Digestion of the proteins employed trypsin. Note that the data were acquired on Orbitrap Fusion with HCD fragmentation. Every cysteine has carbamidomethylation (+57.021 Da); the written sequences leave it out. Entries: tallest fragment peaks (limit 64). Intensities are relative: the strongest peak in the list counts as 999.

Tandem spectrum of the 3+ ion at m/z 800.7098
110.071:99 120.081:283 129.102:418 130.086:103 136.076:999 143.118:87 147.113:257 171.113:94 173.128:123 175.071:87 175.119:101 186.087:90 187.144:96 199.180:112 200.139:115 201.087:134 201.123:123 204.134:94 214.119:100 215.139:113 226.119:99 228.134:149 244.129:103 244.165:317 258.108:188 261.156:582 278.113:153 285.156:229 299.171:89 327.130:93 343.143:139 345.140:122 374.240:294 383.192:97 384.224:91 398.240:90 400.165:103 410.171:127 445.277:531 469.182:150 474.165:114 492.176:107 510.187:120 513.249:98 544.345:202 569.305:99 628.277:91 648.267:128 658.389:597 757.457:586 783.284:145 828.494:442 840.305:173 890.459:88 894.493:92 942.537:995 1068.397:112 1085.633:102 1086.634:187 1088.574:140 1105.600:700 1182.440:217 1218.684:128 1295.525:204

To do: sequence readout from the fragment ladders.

Precursor m/z 800.7098 at 3+ works out to 2399.108 Da neutral mass.

Beginning at water plus a proton (19.018), read the y ions from the C-terminus:
y1 147.113: +128.095 = K
y2 261.156: +114.043 = N
y3 374.240: +113.084 = L/I
y4 445.277: +71.037 = A
y5 544.345: +99.068 = V
y6 658.389: +114.044 = N
y7 757.457: +99.068 = V
y8 828.494: +71.037 = A
y9 942.537: +114.043 = N
y10 1105.600: +163.063 = Y
y11 1218.684: +113.084 = L/I
The last y ion falls 1181.43 short of MH+, which corresponds to a gap (residues unknown)

b ladder as read from the N-terminus, with a proton (1.007) as the base:
b2 175.071: +174.064 = maybe S + S
b 510.187: +335.116 = a gap (residues unknown)
b 783.284: +273.097 = a gap (could be C(+57.02) + L/I, or S + W, in either order)
b 840.305: +57.021 = G
b 1068.397: +228.092 = a gap (could be D + L/I, or E + V, or M + P, or N + N, in either order)
b 1182.440: +114.043 = N
b 1295.525: +113.085 = L/I

Sequence with mass gaps: {174.064}{335.116}{273.097}G{228.092}NLYNAVNVALNK. Mass does not tell L from I, so L stands for either.

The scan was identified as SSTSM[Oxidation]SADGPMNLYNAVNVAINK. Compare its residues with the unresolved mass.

SS accounts for the 174.064 gap (calc. 174.064).
TSM[Oxidation] accounts for the 335.116 gap (calc. 335.115).
SAD accounts for the 273.097 gap (calc. 273.096).
PM accounts for the 228.092 gap (calc. 228.093).
Total: 2399.110 Da calculated, 2399.108 Da from the precursor.

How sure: 99%
Marked peaks:
m/z 129.10: y1-H2O
m/z 130.09: y1-NH3
m/z 136.08: Y immonium
m/z 143.12: internal-AV-CO
m/z 147.11: y1
m/z 171.11: internal-AV
m/z 175.07: b2
m/z 186.09: internal-NA
m/z 200.14: internal-NL-CO
m/z 214.12: internal-VN
m/z 228.13: internal-NL
m/z 244.13: y2-NH3
m/z 258.11: b3-H2O
m/z 261.16: y2
m/z 278.11: internal-YN
m/z 285.16: internal-NAV
m/z 299.17: internal-AIN
m/z 343.14: internal-PMN
m/z 345.14: b4-H2O
m/z 374.24: y3
m/z 384.22: internal-AVNV
m/z 398.24: internal-NVAI
m/z 400.17: internal-GPMN
m/z 445.28: y4
m/z 492.18: b5-H2O
m/z 510.19: b5
m/z 544.35: y5
m/z 658.39: y6
m/z 757.46: y7
m/z 783.28: b8
m/z 828.49: y8
m/z 840.31: b9
m/z 942.54: y9
m/z 1068.40: b11
m/z 1088.57: y10-NH3
m/z 1105.60: y10
m/z 1182.44: b12
m/z 1218.68: y11
m/z 1295.53: b13